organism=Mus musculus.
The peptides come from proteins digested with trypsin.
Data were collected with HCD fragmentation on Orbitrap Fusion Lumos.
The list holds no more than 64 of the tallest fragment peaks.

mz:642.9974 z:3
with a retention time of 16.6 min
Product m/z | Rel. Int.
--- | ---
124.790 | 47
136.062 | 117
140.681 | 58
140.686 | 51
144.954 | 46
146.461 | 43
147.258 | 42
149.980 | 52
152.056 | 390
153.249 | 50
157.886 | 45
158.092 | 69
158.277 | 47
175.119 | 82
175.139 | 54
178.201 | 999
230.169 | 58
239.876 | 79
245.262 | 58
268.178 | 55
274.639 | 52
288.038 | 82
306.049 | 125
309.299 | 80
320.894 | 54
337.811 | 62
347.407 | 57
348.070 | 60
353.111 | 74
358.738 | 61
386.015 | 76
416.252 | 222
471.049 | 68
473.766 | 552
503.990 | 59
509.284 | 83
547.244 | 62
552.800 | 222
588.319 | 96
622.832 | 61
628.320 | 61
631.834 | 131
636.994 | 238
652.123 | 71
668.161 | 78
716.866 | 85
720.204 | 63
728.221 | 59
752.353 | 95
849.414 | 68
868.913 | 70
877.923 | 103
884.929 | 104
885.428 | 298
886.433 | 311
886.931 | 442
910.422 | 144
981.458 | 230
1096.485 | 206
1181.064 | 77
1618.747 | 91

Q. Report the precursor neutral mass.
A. Take the m/z, subtract 1.00728, multiply what remains by 3, and you get 1925.970 Da.

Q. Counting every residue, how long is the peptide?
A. 14 residues long.

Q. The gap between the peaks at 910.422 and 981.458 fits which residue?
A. Difference 71.036, in line with alanine (A) (residue mass 71.037).

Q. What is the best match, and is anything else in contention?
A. (tmt)-K(tmt)EDDASASTSQSSR, probability 99%

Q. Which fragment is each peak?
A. {"175.119": "y1", "752.353": "y7", "910.422": "y9", "981.458": "y10", "1096.485": "y11", "358.738": "b2++", "416.252": "b3++", "473.766": "b4++", "509.284": "b5++", "552.800": "b6++", "588.319": "b7++", "631.834": "b8++", "158.092": "y1-NH3", "547.244": "y5-NH3", "622.832": "b8-H2O++", "716.866": "b10-H2O++", "636.994": "prec-H2O+++", "230.169": "intact tag"}

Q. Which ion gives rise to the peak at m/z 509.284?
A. The ion b5++ gives the peak at m/z 509.284; it corresponds to the first 5 residues (KEDDA), charge 2+.